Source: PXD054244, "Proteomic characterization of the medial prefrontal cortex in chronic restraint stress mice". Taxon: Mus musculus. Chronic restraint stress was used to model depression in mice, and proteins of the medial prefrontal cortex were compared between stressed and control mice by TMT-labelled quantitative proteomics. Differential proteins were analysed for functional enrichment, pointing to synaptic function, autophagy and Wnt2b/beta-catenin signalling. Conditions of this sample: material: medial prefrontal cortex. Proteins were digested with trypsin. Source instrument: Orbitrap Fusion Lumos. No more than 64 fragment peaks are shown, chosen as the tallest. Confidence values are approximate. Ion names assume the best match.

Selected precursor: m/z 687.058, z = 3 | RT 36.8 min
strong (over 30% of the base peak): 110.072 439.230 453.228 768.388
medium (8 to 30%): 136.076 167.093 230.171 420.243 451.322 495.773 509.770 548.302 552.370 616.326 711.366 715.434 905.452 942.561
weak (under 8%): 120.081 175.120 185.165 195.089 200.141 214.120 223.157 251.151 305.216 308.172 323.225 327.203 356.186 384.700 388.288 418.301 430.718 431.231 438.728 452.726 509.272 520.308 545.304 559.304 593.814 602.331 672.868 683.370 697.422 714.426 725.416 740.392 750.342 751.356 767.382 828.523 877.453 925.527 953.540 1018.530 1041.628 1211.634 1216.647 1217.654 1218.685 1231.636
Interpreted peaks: 451.322 y1, 552.370 y2, 715.434 y3, 828.523 y4, 942.561 y5, 1041.628 y6, 420.243 b1, 548.302 b2, 711.366 b3, 768.388 b4, 905.452 b5, 453.228 b5²⁺, 1018.530 b6, 509.770 b6²⁺, 559.304 b7²⁺, 1231.636 b8, 616.326 b8²⁺, 672.868 b9²⁺, 697.422 y3-H2O, 925.527 y5-NH3, 751.356 b4-NH3, 520.308 a2, 683.370 a3, 740.392 a4, 877.453 a5, 167.093 internal GH-CO, 195.089 internal GH, 214.120 internal VN, 223.157 internal HL-CO, 251.151 internal HL, 308.172 internal GHL, 327.203 internal LVN, 110.072 immonium H, 136.076 immonium Y, 305.216 whole tag
Plausible peptides:
* [+304.2071]-DQYGHLVNIYTK[+304.2071] (prob. 0.99)
Mods: a TMTpro tag on the N-terminus and a TMTpro tag on K12; Formula: C82[13C]14H149N19[15N]4O26; Bonds covered: 11 of 11; Protein: Huntingtin-interacting protein 1-related protein (Hip1r, Q9JKY5); Position in protein: 124-135; Precursor neutral mass: 2058.152 Da